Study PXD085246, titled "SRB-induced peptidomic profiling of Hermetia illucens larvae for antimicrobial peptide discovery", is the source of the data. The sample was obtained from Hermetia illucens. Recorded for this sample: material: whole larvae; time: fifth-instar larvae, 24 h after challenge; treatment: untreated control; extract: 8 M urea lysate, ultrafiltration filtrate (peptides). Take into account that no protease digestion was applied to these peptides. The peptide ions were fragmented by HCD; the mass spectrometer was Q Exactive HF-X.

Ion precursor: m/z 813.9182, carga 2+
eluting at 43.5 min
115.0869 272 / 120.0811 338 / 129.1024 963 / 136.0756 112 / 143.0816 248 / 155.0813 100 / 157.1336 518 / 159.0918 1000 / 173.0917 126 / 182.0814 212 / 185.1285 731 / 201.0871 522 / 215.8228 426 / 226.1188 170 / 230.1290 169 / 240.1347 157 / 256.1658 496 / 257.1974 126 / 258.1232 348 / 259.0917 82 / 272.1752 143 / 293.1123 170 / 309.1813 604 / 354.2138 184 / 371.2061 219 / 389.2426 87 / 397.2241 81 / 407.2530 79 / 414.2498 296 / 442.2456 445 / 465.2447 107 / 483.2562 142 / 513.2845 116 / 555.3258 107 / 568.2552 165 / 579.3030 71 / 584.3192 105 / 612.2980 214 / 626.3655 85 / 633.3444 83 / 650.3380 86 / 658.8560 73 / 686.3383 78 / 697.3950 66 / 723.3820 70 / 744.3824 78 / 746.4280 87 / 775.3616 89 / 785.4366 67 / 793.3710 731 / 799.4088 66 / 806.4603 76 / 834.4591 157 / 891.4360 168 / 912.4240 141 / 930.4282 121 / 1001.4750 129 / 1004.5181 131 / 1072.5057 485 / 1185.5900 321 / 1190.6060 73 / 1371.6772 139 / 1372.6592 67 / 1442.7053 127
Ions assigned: internal AA-CO = 115.0869; imm. Y = 136.0756; internal AA = 143.0816; a2 = 157.1336; imm. W = 159.0918; y1 = 182.0814; b2 = 185.1285; internal PQ = 226.1188; internal AW-CO = 230.1290; b3 = 256.1658; internal AW = 258.1232; internal EE = 259.0917; y2-H2O = 293.1123; internal PQK = 354.2138; internal LAW = 371.2061; a4 = 414.2498; b4 = 442.2456; internal PQKE = 483.2562; b5 = 555.3258; y4 = 568.2552; internal PQKEE = 612.2980; b6 = 626.3655; b12-NH3++ = 650.3380; b12++ = 658.8560; y11++ = 686.3383; b7 = 697.3950; b13++ = 723.3820; y6-H2O = 775.3616; y6 = 793.3710; b8 = 834.4591; y7-H2O = 912.4240; y7 = 930.4282; y8 = 1001.4750; y9 = 1072.5057; y10 = 1185.5900; y11 = 1371.6772; y12 = 1442.7053
Possible peptides:
1. ALAWIAAHPQKEEY: 0.99
Mods: none | Calculated mass: 1625.8202 Da | Error: +1.0 ppm | Explained intensity: 65% | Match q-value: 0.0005 | Protein: Pupal cuticle protein Edg-78E (HERILL_LOCUS13156, A0A7R8V1D0) | Taxon: Hermetia illucens | Order not fixed by the main ion series: A1-L2, P9-Q10, K11-E12